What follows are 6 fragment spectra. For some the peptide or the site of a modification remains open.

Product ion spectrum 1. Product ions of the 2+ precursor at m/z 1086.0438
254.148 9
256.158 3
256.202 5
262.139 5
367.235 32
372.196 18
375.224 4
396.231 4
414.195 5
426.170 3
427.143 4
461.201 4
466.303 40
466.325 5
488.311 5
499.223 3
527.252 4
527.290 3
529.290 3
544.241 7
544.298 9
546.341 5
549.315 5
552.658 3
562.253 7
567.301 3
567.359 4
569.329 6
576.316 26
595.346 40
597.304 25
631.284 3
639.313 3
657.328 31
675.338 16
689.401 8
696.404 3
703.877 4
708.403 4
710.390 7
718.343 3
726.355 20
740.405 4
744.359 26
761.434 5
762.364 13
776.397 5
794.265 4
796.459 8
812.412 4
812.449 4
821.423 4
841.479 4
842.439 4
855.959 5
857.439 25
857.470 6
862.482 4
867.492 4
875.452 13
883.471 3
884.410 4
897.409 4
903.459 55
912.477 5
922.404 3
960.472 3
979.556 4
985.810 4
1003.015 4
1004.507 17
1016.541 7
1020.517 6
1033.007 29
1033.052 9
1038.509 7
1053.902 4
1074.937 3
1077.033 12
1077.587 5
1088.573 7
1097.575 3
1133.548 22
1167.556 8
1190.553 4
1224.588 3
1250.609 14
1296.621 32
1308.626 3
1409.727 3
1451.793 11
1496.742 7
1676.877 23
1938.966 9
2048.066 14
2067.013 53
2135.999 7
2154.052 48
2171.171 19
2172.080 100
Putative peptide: MTLDTLSIYEKPSM[Oxidation]GLLDK [0.75]
Identified fragments: 262.139: y2, 375.224: y3, 461.201: b4, 488.311: y4, 544.241: b5-H2O, 562.253: b5, 567.301: y10++, 639.313: b11-H2O++, 657.328: b6-H2O, 675.338: b6, 744.359: b7-H2O, 762.364: b7, 812.449: y8-CH4SO, 855.959: y15++, 857.439: b8-H2O, 875.452: b8, 1020.517: y18++, 1038.509: b9, 1077.033: parent-H2O++, 1167.556: b10, 1409.727: y12, 1496.742: y13

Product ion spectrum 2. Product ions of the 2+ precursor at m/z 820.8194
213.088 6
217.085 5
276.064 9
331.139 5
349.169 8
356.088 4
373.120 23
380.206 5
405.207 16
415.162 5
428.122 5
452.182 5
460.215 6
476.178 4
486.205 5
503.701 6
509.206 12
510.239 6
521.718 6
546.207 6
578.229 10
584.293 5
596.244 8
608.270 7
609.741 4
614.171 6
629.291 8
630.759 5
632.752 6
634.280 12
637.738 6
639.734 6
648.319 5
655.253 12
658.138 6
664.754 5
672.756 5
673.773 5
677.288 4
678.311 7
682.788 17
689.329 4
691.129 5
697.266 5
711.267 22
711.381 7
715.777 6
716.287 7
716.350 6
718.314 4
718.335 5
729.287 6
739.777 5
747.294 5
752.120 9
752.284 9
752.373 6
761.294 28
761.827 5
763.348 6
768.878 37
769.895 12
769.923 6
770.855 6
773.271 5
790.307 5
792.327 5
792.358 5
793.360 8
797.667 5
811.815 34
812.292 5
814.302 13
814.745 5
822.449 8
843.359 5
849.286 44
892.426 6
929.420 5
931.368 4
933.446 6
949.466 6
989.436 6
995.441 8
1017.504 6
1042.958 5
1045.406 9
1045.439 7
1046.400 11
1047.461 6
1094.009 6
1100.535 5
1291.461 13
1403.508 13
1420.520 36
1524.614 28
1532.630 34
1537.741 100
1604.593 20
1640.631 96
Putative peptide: DPC[Carbamidomethyl]C[Carbamidomethyl]C[Carbamidomethyl]RPVSC[Carbamidomethyl]QTT [0.99]
Modified residues: carbamidomethylation on C3, carbamidomethylation on C4, carbamidomethylation on C5 and carbamidomethylation on C10
Molecular formula: C61H101N21O24S4
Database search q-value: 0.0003
Identified fragments: 213.088: b2, 349.169: y3, 373.120: b3, 509.206: y4, 578.229: y5-H2O, 596.244: y5, 637.738: b10-H2O++, 677.288: y6-H2O, 752.284: b12-H2O++, 761.294: b12++, 792.358: y7, 811.815: parent-H2O++, 849.286: b6, 1045.406: b8, 1403.508: b11-NH3, 1420.520: b11, 1640.631: parent

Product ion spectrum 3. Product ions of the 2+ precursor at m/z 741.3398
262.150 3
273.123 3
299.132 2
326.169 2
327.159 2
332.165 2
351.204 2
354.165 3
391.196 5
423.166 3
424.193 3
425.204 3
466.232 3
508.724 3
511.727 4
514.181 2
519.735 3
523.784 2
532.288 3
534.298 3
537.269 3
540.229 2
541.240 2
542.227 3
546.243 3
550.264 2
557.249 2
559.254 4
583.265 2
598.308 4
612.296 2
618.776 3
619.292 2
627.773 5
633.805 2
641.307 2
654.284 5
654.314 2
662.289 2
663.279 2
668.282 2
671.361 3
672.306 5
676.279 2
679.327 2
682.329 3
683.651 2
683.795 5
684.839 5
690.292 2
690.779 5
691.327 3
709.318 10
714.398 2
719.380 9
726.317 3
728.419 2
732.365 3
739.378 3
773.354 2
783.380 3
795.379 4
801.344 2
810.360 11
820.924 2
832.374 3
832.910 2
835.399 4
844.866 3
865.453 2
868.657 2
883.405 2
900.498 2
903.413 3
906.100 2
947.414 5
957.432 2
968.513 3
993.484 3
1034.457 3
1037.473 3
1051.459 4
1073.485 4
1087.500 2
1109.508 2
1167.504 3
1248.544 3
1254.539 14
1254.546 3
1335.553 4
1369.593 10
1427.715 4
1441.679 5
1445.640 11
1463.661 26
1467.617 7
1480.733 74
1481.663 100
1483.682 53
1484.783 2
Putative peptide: LNYGSHTGDADGFK [0.99]
Modified residues: none
Molecular formula: C64H92N18O23
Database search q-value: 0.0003
Identified fragments: 351.204: y3, 391.196: b3, 466.232: y4, 508.724: b10++, 537.269: y5, 546.243: y11++, 618.776: y12-H2O++, 627.773: y12++, 668.282: b13++, 672.306: b6, 676.279: y13-NH3++, 709.318: y7, 773.354: b7, 810.360: y8, 947.414: y9, 1034.457: y10, 1073.485: y11-H2O, 1254.539: y12, 1335.553: b13, 1481.663: parent

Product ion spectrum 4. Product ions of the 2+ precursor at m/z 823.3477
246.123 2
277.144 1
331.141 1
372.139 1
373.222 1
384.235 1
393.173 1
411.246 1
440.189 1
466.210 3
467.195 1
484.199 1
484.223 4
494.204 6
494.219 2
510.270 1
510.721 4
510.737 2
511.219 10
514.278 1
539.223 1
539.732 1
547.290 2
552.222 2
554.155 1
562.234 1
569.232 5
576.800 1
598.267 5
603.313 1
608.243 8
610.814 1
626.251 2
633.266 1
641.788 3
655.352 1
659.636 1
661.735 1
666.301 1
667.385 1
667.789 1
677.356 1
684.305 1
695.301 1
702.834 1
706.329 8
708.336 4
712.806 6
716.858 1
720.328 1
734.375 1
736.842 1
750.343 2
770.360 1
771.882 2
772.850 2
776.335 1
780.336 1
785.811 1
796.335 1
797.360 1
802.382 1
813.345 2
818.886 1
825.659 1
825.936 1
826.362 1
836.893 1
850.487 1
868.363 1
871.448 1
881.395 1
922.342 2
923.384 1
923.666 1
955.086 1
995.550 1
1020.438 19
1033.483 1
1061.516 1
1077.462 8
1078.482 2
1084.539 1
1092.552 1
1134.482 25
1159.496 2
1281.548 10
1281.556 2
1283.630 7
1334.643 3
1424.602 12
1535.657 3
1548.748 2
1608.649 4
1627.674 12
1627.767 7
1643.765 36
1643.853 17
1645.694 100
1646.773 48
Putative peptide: GYGSFGGPGC[Carbamidomethyl]GC[Carbamidomethyl]NSIR [0.90]
Modified residues: carbamidomethylation on C10 and carbamidomethylation on C12
Molecular formula: C67H100N22O23S2
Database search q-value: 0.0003
Identified fragments: 494.204: b5-H2O, 510.721: y9++, 539.223: y10++, 569.232: b6, 598.267: a7, 608.243: b7-H2O, 626.251: b7, 706.329: y6, 780.336: b9, 922.342: b10-H2O, 923.384: y8, 1020.438: y9, 1077.462: y10, 1134.482: y11, 1281.548: y12, 1645.694: parent

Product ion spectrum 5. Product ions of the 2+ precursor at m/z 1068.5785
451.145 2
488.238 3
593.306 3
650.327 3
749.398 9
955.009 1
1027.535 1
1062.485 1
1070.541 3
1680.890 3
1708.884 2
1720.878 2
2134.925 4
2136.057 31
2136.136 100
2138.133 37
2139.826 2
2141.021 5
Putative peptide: [Carbamidomethyl]-GIDIHGVPYVINVTLPDEK [0.35]
Identified fragments: 488.238: y4, 593.306: b5, 650.327: b6, 749.398: b7, 955.009: y17++, 1680.890: y15, 2136.136: parent

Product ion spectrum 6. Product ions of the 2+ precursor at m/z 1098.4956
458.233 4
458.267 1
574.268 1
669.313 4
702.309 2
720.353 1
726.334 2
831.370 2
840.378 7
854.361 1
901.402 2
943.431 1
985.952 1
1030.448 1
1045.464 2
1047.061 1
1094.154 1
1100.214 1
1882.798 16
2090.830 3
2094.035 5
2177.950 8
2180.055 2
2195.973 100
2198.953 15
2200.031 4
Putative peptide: ALEPEEGNPQTEAQEN[Deamidated]GPER [0.85]
Modified residues: deamidation on N16
Molecular formula: C89H138N26O39
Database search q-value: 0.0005
Identified fragments: 458.233: y4, 669.313: b6, 702.309: y6, 726.334: b7, 840.378: b8, 901.402: y8, 1030.448: y9, 1882.798: y17, 2195.973: parent

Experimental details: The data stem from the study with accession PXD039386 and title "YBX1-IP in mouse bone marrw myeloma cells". Organism of origin: Mus musculus. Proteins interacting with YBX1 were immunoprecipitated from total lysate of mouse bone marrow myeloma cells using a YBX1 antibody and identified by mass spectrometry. Sample details: material: bone marrow myeloma cells; treatment: immunoprecipitation with anti-YBX1 antibody; extract: YBX1 immunoprecipitate, in-gel trypsin digest. The proteins had been digested by trypsin. Fragmentation by CID; spectra measured on Q Exactive HF.